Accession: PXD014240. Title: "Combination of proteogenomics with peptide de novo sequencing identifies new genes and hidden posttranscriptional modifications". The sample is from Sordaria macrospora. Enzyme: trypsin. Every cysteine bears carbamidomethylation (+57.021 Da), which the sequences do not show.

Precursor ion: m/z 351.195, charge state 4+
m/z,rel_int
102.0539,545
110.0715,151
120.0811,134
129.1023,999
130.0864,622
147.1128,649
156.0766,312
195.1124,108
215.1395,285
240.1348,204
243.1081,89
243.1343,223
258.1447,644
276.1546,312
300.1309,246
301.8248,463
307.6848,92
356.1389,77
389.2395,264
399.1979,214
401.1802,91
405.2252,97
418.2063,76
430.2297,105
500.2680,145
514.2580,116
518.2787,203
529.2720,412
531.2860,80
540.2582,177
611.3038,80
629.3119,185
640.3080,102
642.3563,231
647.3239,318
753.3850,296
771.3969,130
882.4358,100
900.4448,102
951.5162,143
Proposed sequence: LERDKLEELEK (0.99)
Molecular formula: C60H104N16O22; Monoisotopic mass: 1400.7511 Da; Bond coverage: 9 of 10; Protein: Calcium-binding protein NCS-1 (SMACR_01765, A0A8S9A6N4); Order not shown by the fragments: R3-D4
Fragment ions: immonium E at 102.0539; y1-H2O at 129.1023; y1-NH3 at 130.0864; y1 at 147.1128; a2 at 215.1395; b2 at 243.1343; y2-H2O at 258.1447; y2 at 276.1546; y3 at 389.2395; int(ERD) at 401.1802; y10+++ at 430.2297; y4-H2O at 500.2680; b4 at 514.2580; y4 at 518.2787; int(ERDK) at 529.2720; y5-H2O at 629.3119; b5 at 642.3563; y5 at 647.3239